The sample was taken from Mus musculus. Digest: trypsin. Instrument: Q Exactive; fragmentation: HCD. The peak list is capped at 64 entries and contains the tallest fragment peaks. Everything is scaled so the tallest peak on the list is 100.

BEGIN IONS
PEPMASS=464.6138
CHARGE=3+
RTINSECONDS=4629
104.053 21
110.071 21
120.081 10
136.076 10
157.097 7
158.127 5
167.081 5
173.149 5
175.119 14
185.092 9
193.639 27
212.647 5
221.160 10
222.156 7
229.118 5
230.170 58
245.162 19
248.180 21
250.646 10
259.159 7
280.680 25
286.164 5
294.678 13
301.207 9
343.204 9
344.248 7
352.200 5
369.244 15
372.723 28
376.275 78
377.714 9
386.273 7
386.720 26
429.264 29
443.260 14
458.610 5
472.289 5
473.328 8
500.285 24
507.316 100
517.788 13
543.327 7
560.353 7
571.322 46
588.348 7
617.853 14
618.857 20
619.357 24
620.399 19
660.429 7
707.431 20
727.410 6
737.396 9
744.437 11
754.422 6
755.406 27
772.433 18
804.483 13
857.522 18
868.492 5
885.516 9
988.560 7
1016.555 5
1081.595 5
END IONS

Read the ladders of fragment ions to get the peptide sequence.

Given a precursor m/z of 464.6138 and a charge of 3+, the neutral mass equals 1390.820 Da.

y ladder from the C-terminus, baseline water + proton = 19.018:
y1 376.275: +357.257 = K(+229.16)
y2 507.316: +131.041 = M
y3 620.399: +113.083 = L/I
y4 707.431: +87.032 = S
y5 804.483: +97.052 = P
Taking the last y ion from MH+ leaves 587.34 = a gap, not read here

Reading the b ions from the N-terminus, with a proton (1.007) as the start:
b1 386.273: +385.266 = R with the terminal +229.16
b3 588.348: +202.075 = a gap, perhaps A + M, or D + S
b5 772.433: +184.085 = a gap, perhaps P + S
b6 885.516: +113.083 = L/I
b7 1016.555: +131.039 = M
Last b -> MH+ - H2O (whole peptide): 357.26 = K(+229.16)

Putting the steps together: (+229.16)-R(202.075 Da)PSLMK(+229.16). This is not a full sequence. L stands for leucine or isoleucine, which have the same mass.

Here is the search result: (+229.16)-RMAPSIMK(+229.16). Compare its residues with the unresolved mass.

The gap of 202.075 is MA, calculated 202.078.
Its calculated mass is 1390.819 Da, and the precursor gives 1390.820.

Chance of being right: 99%
Explained peaks: 376.28 is y1, 507.32 is y2, 620.40 is y3, 707.43 is y4, 804.48 is y5, 386.27 is b1, 193.64 is b1^2+, 259.16 is b2^2+, 588.35 is b3, 294.68 is b3^2+, 343.20 is b4^2+, 772.43 is b5, 386.72 is b5^2+, 885.52 is b6, 443.26 is b6^2+, 1016.56 is b7, 500.29 is b2-NH3, 250.65 is b2-NH3^2+, 571.32 is b3-NH3, 286.16 is b3-NH3^2+, 754.42 is b5-H2O, 755.41 is b5-NH3, 377.71 is b5-H2O^2+, 868.49 is b6-NH3, 560.35 is a3, 744.44 is a5, 857.52 is a6, 988.56 is a7, 458.61 is prec-H2O^3+, 157.10 is internal PS-CO, 167.08 is internal PS-H2O, 185.09 is internal PS, 104.05 is M immonium, 230.17 is cleaved tag